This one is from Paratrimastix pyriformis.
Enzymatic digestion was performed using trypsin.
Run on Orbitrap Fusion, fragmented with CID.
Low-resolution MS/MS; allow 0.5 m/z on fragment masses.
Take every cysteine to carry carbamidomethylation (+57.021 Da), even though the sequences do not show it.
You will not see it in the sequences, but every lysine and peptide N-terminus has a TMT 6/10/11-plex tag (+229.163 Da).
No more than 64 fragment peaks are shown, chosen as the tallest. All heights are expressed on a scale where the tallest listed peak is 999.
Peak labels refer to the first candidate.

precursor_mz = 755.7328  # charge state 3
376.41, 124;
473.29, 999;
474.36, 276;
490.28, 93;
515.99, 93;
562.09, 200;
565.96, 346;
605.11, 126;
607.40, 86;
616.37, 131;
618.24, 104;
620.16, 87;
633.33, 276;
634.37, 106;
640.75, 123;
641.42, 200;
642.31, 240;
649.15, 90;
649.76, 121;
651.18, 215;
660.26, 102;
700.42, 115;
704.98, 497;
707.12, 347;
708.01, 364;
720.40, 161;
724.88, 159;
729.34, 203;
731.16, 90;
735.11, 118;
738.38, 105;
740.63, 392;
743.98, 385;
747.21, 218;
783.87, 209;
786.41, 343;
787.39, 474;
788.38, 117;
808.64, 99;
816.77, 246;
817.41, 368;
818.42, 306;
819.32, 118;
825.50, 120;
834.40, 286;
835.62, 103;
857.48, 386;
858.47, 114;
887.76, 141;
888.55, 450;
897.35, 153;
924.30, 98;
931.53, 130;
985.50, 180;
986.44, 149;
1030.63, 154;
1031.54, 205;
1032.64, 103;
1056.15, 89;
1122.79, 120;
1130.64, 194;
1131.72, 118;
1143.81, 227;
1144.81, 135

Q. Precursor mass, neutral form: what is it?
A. 2264.177 Da, where the mass equals 3 times (m/z − 1.00728).

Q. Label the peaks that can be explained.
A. 473.29 y2, 633.33 y3, 720.40 y4, 834.40 y5, 787.39 b5, 1031.54 b7, 1130.64 b8, 565.96 b8²⁺, 607.40 b9-H2O²⁺, 616.37 b9²⁺ or y3-NH3, 817.41 b13²⁺ or y5-NH3, 474.36 y2+i, 634.37 y3+i, 788.38 b5+i, 1032.64 b7+i, 1131.72 b8+i

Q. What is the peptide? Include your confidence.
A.
- ADELEPFVTSLNSCPK [99%]

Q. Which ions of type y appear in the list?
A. y2, y3, y4 and y5.